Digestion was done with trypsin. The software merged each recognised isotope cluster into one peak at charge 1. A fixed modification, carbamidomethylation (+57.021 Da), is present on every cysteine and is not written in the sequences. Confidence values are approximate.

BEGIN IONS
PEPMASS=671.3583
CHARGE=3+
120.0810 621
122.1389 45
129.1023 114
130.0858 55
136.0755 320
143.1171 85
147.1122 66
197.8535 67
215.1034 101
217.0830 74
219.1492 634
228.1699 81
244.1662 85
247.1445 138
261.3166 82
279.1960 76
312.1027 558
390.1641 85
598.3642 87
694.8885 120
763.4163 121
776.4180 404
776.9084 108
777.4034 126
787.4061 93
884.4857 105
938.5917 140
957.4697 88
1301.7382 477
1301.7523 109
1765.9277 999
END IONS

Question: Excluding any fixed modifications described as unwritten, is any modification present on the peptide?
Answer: No reportable modification.

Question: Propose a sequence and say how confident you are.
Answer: FVDVYSPEHLNITPRPK (prob. 0.99)

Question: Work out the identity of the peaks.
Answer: 1765.9277 y15, 219.1492 a2, 120.0810 immonium F, 1301.7382 y11, 776.4180 y13^2, 136.0755 immonium Y, 938.5917 y8, 247.1445 b2, 694.8885 y12^2, 129.1023 y1-H2O, 215.1034 int(VD), 598.3642 y5, 244.1662 y2, 147.1122 y1, 130.0858 y1-NH3